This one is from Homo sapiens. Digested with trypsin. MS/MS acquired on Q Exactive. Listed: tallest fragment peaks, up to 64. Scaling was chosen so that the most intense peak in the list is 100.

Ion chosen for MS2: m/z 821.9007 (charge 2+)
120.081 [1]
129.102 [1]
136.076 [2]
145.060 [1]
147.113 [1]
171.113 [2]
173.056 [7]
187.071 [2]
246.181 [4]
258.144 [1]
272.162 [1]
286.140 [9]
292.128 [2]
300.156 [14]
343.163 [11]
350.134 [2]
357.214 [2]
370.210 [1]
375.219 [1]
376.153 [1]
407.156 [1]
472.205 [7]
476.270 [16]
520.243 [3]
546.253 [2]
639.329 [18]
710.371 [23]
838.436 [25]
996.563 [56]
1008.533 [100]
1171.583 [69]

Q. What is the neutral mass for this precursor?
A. With 1.00728 as the proton mass, (m/z − 1.00728) × 2 = 1641.787 Da.

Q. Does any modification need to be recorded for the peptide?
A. Yes, list carbamylation on the N-terminus.

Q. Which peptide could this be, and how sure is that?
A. [Carbamyl]-ELGEYGLQAYTEVK (confidence 90%)

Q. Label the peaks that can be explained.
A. y1-H2O 129.102 | Imm-Y 136.076 | a1 145.060 | y1 147.113 | internal LG 171.113 | b1 173.056 | internal GE 187.071 | y2 246.181 | a2 258.144 | b2 286.140 | internal LGE 300.156 | b3 343.163 | internal GEY 350.134 | y3-H2O 357.214 | internal GLQA 370.210 | y3 375.219 | internal GEYG 407.156 | b4 472.205 | y4 476.270 | y5 639.329 | y6 710.371 | y7 838.436 | y9 1008.533 | y10 1171.583

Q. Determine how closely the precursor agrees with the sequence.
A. The theoretical m/z is 821.9016, which gives an error of -1.1 ppm.

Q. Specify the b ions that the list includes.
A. b1, b2, b3 and b4.

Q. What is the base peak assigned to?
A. The peak at m/z 1008.533 is the ion y9, which here means the last 9 residues (GLQAYTEVK), charge 1+.